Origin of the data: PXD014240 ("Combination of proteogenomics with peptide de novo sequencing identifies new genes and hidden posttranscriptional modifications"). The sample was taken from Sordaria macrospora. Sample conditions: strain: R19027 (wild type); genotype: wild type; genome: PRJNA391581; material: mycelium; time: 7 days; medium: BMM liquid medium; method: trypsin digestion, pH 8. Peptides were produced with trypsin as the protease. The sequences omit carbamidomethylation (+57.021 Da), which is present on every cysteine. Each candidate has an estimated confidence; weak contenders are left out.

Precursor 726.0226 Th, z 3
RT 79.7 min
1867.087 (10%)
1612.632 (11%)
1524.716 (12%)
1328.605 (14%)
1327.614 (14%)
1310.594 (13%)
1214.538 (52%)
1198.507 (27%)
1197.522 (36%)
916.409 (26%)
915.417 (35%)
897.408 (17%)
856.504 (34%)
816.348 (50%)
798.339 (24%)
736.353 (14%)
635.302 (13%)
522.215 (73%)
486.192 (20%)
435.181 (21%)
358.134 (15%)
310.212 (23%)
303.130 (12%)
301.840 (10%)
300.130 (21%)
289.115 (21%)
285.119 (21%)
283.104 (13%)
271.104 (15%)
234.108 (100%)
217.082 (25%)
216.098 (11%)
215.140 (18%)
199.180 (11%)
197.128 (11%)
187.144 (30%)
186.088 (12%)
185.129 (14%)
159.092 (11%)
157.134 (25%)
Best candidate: LASEDGGWVNGQIITISGGSSQ, fairly confident
Molecular formula: C92H146N26O35 | Monoisotopic mass: 2175.0444 Da | Mass error: +0.7 ppm | Explained intensity: 73% | Backbone bonds with an ion: 10 of 21 | From protein: Putative tetrahydroxynaphthalene reductase (teh, A7DWM4) | Position in protein: 247-268
Explained peaks: 234.108 y2; 435.181 y5; 522.215 y6; 635.302 y7; 736.353 y8; 185.129 b2; 816.348 b8; 915.417 b9; 1214.538 b12; 1327.614 b13; 216.098 y2-H2O; 217.082 y2-NH3; 303.130 y3-H2O; 798.339 b8-H2O; 897.408 b9-H2O; 1197.522 b12-NH3; 1310.594 b13-NH3; 1524.716 b15-NH3; 157.134 a2; 186.088 int. GQ; 187.144 int. IT-CO; 197.128 int. IT-H2O; 215.140 int. IT; 289.115 int. SGGS; 300.130 int. NGQ; 159.092 W immonium